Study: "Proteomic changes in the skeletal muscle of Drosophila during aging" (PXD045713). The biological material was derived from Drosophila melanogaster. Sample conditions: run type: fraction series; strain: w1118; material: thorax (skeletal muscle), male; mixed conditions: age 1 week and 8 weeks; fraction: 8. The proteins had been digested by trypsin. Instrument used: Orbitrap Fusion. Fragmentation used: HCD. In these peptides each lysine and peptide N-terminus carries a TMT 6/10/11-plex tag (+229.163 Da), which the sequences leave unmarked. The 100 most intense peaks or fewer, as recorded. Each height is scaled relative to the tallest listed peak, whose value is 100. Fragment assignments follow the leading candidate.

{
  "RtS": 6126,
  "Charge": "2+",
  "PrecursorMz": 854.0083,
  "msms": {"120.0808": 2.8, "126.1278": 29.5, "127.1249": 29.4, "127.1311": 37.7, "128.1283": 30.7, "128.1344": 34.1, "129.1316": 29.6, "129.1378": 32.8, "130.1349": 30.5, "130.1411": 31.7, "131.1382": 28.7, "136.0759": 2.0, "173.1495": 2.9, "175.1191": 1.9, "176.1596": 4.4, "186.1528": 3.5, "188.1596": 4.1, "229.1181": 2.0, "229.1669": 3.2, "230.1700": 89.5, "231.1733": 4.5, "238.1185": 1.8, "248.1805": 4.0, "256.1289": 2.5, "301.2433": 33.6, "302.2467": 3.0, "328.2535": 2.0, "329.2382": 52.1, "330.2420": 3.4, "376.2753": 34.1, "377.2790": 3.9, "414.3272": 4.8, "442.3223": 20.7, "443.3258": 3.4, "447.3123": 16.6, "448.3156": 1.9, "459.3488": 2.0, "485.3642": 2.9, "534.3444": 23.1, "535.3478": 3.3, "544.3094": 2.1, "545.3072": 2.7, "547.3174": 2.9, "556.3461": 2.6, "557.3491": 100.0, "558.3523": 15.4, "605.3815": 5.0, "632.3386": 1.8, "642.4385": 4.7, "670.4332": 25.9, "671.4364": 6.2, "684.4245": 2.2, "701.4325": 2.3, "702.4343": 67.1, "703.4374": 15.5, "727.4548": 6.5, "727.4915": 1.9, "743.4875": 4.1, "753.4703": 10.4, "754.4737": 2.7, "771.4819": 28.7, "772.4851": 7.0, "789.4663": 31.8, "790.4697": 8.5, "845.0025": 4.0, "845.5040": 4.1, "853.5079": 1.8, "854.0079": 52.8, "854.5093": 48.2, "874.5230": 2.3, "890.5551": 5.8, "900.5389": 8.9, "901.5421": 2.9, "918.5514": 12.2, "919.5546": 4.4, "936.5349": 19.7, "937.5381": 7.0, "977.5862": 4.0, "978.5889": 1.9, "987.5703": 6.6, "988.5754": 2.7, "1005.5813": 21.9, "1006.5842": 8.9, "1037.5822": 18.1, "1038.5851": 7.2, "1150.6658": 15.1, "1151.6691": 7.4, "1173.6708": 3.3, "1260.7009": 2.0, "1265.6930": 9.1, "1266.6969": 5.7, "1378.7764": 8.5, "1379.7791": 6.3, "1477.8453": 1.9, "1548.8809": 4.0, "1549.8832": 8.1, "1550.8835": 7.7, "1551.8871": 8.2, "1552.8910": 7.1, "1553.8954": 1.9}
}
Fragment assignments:
b3 557.3491
cleaved tag 230.1700
y5 702.4343
p^2 854.0079
b1 329.2382
p^2 13C 854.5093
reporter 127.1311
y1 376.2753
reporter 128.1344
a1 301.2433
reporter 129.1378
y6 789.4663
reporter 130.1411
reporter 128.1283
reporter 130.1349
reporter 129.1316
reporter 126.1278
reporter 127.1249
b5 771.4819
reporter 131.1382
b4 670.4332
y3 534.3444
b7 1005.5813
b2 442.3223
y7 936.5349
y8 1037.5822
y2 447.3123
y5 13C 703.4374
b3 13C 558.3523
y9 1150.6658
b6 918.5514
b5-18 753.4703
y10 1265.6930
b7 13C 1006.5842
b6-18 900.5389
y11 1378.7764
y6 13C 790.4697
y9 13C 1151.6691
y8 13C 1038.5851
y7 13C 937.5381
b5 13C 772.4851
b7-18 987.5703
y11 13C 1379.7791
b4 13C 671.4364
a6 890.5551
y10 13C 1266.6969
y4 605.3815
a2 414.3272
a4 642.4385
cleaved tag 13C 231.1733
b6 13C 919.5546
p-18^2 13C 845.5040
a5 743.4875
p-18^2 845.0025
a7 977.5862
y1 13C 377.2790
b2 13C 443.3258
b1 13C 330.2420
b9 1173.6708
y3 13C 535.3478
a1 13C 302.2467
b6-18 13C 901.5421
imm(F) 120.0808
b7-18 13C 988.5754
b5-18 13C 754.4737
internal SPA 256.1289
y5-18 684.4245
internal ID 229.1181
b10 1260.7009
a7 13C 978.5889
y2 13C 448.3156
internal SPA-18 238.1185
Proposed sequence: VIDLTFSPASAK (prob. 99%)
Chemical formula: C73[13C]8H133N15[15N]2O22; Monoisotopic mass: 1706.0020 Da; Intensity explained: 93%; Bond coverage: 11 of 11; Measured neutral mass: 1706.002 Da